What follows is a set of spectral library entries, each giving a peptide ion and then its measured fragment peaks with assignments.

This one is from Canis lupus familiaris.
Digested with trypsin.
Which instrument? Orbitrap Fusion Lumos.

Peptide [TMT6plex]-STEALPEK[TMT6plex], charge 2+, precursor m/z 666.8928
104.903 | 2; 105.728 | 2; 108.595 | 2; 108.766 | 1; 110.071 | 2;
173.150 | 6; 175.118 | 2; 186.153 | 5; 197.787 | 2; 227.103 | 6 internal-PE;
230.170 | 61 intact tag; 246.950 | 3; 248.181 | 4; 287.328 | 3; 289.207 | 6 a(1);
317.202 | 19 b(1); 317.587 | 3; 335.212 | 3; 344.213 | 3; 376.276 | 38 y(1);
382.191 | 4; 383.538 | 3; 418.250 | 8 b(2); 445.246 | 3; 448.251 | 5;
505.320 | 5 y(2); 519.297 | 9 a(3); 532.238 | 3; 536.275 | 3; 547.293 | 38 b(3);
575.428 | 3; 590.334 | 13 a(4); 602.372 | 100 y(3); 602.428 | 5; 616.350 | 5;
618.330 | 76 b(4); 635.369 | 7; 644.880 | 6; 648.894 | 4; 657.887 | 19 p-H2O++;
703.420 | 14 a(5); 715.456 | 18 y(4); 717.434 | 3; 731.415 | 67 b(5); 786.494 | 11 y(5);
915.531 | 6 y(6); 957.511 | 9 b(7); 975.516 | 5; 1016.584 | 9 y(7); 1103.616 | 10;
1134.598 | 3; 1174.651 | 11; 1177.667 | 24
How sure: confident